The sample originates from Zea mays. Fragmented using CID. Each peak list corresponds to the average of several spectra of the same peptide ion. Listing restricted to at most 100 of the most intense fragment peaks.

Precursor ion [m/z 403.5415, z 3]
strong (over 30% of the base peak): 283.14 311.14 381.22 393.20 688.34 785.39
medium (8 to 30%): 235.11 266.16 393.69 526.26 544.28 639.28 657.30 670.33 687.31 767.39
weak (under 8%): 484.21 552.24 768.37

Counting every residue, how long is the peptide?
Residue count: 10.

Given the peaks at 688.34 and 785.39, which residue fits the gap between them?
It works out to 97.05, which fits proline (P) (residue mass 97.05).

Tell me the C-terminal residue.
The residue is lysine (K).

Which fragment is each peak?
[(381.22, "y3"), (544.28, "y4"), (688.34, "y6"), (785.39, "y7"), (393.20, "y7++"), (311.14, "b2"), (266.16, "y2-H2O"), (670.33, "y6-H2O"), (767.39, "y7-H2O"), (768.37, "y7-NH3"), (283.14, "a2"), (235.11, "internal PH"), (639.28, "internal PGSYPH")]

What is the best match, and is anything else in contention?
  FYLPGSYPHK [0.99]